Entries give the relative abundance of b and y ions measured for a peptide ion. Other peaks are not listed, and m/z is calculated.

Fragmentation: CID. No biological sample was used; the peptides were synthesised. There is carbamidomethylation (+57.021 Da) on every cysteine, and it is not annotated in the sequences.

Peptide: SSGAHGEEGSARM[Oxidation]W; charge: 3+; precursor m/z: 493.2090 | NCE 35
175.071 102 b2
205.097 61 y1
249.109 10 b6++
290.139 41 y4++
303.130 10 b4
313.630 31 b7++
333.655 143 y5++
352.133 41 y2
362.166 143 y6++
378.151 122 b8++
406.662 122 b9++
426.687 31 y7++
450.178 122 b10++
485.697 10 b11++
508.234 184 y3
519.719 51 y9++
563.747 92 b12++
579.271 285 y4
588.249 61 y10++
623.767 71 y11++
626.253 92 b7
637.265 438 b13++
652.278 999 y12++
666.303 204 y5
695.794 112 y13++
723.324 133 y6
755.295 112 b8
812.317 61 b9
852.367 31 y7
899.349 20 b10

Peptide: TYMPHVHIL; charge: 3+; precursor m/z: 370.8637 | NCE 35
132.102 40 y1
245.186 40 y2
265.118 140 b2
309.690 330 y5++
315.639 10 b5++
358.216 220 y6++
365.173 140 b6++
423.736 999 y7++
433.703 170 b7++
481.313 50 y4
490.245 200 b8++
505.268 529 y8++
618.372 20 y5
715.425 100 y6
866.398 20 b7

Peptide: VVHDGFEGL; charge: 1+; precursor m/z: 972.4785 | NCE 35
318.166 20 y3
336.203 100 b3
451.230 160 b4
508.251 70 b5
522.256 10 y5
637.283 60 y6
655.320 490 b6
774.342 949 y7
784.362 999 b7
841.384 380 b8
873.410 50 y8

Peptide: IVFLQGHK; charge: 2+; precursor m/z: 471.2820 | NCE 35
147.113 20 y1
213.160 200 b2
235.130 10 y4++
284.172 20 y2
341.193 60 y3
360.228 70 b3
365.206 320 y6++
414.740 160 y7++
582.336 140 y5
601.371 40 b5
729.404 999 y6
795.451 70 b7
828.473 60 y7

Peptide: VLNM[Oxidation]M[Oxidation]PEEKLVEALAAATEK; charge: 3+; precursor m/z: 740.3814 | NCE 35
213.160 10 b2
260.142 30 y5++
276.155 60 y2
295.661 20 y6++
327.203 20 b3
352.203 20 y7++
377.203 200 y3
387.721 40 y8++
448.240 320 y4
452.243 70 y9++
474.238 90 b4
501.777 90 y10++
519.277 639 y5
552.757 190 b9++
590.314 829 y6
609.299 490 b10++
621.273 150 b5
622.366 130 y12++
658.833 529 b11++
686.888 220 y13++
703.398 639 y7
718.326 180 b6
723.354 939 b12++
751.409 60 y14++
758.873 619 b13++
774.436 370 y8
799.935 340 y15++
815.415 659 b14++
847.369 70 b7
850.934 679 b15++
873.453 170 y16++
886.452 460 b16++
903.478 769 y9
921.971 330 b17++
946.971 180 y17++
972.494 240 b18++
976.411 130 b8
1002.547 180 y10
1003.992 999 y18++
1037.016 140 b19++
1104.506 40 b9
1115.631 50 y11
1217.590 60 b10
1316.659 60 b11
1516.739 10 b13

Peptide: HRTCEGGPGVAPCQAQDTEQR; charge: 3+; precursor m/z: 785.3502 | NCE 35
294.167 16 b2
303.178 62 y2
432.220 31 y3
448.196 31 b8++
476.706 187 b9++
526.241 531 b10++
533.268 125 y4
555.246 16 b4
561.759 999 b11++
568.243 31 y9++
610.285 62 b12++
616.770 968 y10++
648.295 109 y5
652.288 343 y11++
684.288 47 b5
690.301 62 b13++
701.823 31 y12++
741.310 78 b6
754.330 140 b14++
776.353 359 y6
778.860 62 y14++
798.331 109 b7
835.881 16 y16++
847.390 125 y7
853.878 31 b16++
911.391 140 b17++
952.405 62 b9
961.915 16 b18++
975.449 78 y8
1026.437 109 b19++
1051.474 187 b10
1090.466 31 b20++
1122.511 531 b11
1135.480 47 y9
1232.532 656 y10
1303.570 156 y11

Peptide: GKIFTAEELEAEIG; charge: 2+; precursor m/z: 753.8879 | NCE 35
299.208 20 b3
318.166 10 y3
389.203 20 y4
446.276 30 b4
518.246 40 y5
547.324 80 b5
559.790 20 b10++
595.309 100 b11++
618.361 90 b6
631.330 60 y6
659.830 999 b12++
716.372 559 b13++
725.377 60 y13++
747.404 80 b7
876.446 170 b8
889.415 20 y8
960.452 20 y9
989.530 190 b9
1061.500 10 y10
1118.573 200 b10
1189.610 140 b11
1208.568 20 y11
1318.652 270 b12

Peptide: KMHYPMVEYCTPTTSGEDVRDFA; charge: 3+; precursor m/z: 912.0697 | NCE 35
394.683 10 b6++
397.202 40 b3
426.198 20 y7++
444.217 40 b7++
498.225 10 y9++
508.251 270 y4
548.749 30 y10++
560.265 170 b4
590.270 250 b9++
599.273 40 y11++
607.320 739 y5
647.799 889 y12++
657.318 40 b5
670.285 270 b10++
698.323 340 y13++
720.809 999 b11++
722.347 629 y6
769.335 130 b12++
778.338 80 y14++
788.358 80 b6
819.859 340 b13++
851.389 160 y7
859.870 260 y15++
870.383 310 b14++
887.427 220 b7
924.391 20 y16++
942.410 120 b16++
973.925 30 y17++
995.443 470 y9
1006.931 240 b17++
1016.469 220 b8
1039.446 20 y18++
1064.445 410 b18++
1087.972 360 y19++
1096.491 340 y10
1113.979 300 b19++
1169.504 130 y20++
1179.533 140 b9
1192.029 30 b20++
1197.538 120 y11
1238.033 20 y21++
1249.543 140 b21++
1294.591 919 y12
1303.553 30 y22++
1339.563 110 b10
1395.639 140 y13
1440.611 240 b11
1537.664 10 b12
1555.669 40 y14
1718.733 10 y15

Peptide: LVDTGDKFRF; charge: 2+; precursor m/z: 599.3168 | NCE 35
213.160 90 b2
322.187 80 y2
328.187 90 b3
385.203 50 y6++
429.234 40 b4
435.727 639 y7++
469.256 200 y3
486.256 20 b5
493.241 999 y8++
516.777 280 b9++
542.775 270 y9++
712.378 90 y5
729.378 20 b7
769.399 280 y6
870.447 250 y7
876.446 30 b8
985.474 569 y8
1032.547 20 b9
1084.542 20 y9

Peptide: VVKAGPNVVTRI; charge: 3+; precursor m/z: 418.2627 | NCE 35
199.144 80 b2
244.663 30 y4++
327.239 10 b3
333.700 20 b7++
383.235 60 b8++
389.251 120 y3
399.745 10 y7++
432.769 20 b9++
463.775 10 y9++
488.319 180 y4
527.822 999 y10++
561.343 20 b11++
577.356 130 y11++
587.388 20 y5
666.393 40 b7
765.462 30 b8

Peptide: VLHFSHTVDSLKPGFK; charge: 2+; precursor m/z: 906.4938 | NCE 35
294.181 30 y2
350.219 190 b3
351.203 80 y3
448.255 999 y4
497.287 80 b4
562.280 30 b10++
576.350 140 y5
584.319 110 b5
614.838 30 y11++
658.354 40 y12++
682.870 40 b12++
689.434 50 y6
721.378 140 b6
731.888 140 y13++
759.907 30 b14++
776.466 739 y7
800.418 819 y14++
822.426 160 b7
833.441 310 b15++
856.960 140 y15++
891.493 180 y8
921.494 100 b8
990.562 210 y9
1036.521 659 b9
1091.609 240 y10
1123.553 60 b10
1228.668 250 y11
1236.637 290 b11
1315.700 400 y12
1364.732 949 b12
1462.769 230 y13
1518.806 10 b14
1599.828 10 y14
1665.875 10 b15

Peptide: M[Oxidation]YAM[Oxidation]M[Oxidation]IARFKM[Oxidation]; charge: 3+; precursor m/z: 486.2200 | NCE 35
166.053 20 y1
311.106 20 b2
334.681 10 y5++
382.143 20 b3
391.223 10 y6++
441.217 20 y3
464.741 999 y7++
538.258 80 y8++
573.777 250 y9++
646.303 30 b10++
655.309 60 y10++

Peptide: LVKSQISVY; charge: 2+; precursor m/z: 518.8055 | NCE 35
182.081 420 y1
213.160 230 b2
281.150 200 y2
341.255 120 b3
368.182 200 y3
378.734 70 b7++
428.287 370 b4
481.266 90 y4
556.345 140 b5
609.324 20 y5
669.429 549 b6
696.356 180 y6
756.461 370 b7
824.451 989 y7
855.530 999 b8
923.520 30 y8

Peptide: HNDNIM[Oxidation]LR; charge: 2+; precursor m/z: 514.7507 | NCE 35
252.109 466 b2
288.203 67 y2
367.136 133 b3
371.153 67 b6++
435.238 133 y3
594.263 67 b5
662.365 400 y5
741.298 133 b6
777.392 866 y6
854.383 67 b7
891.435 999 y7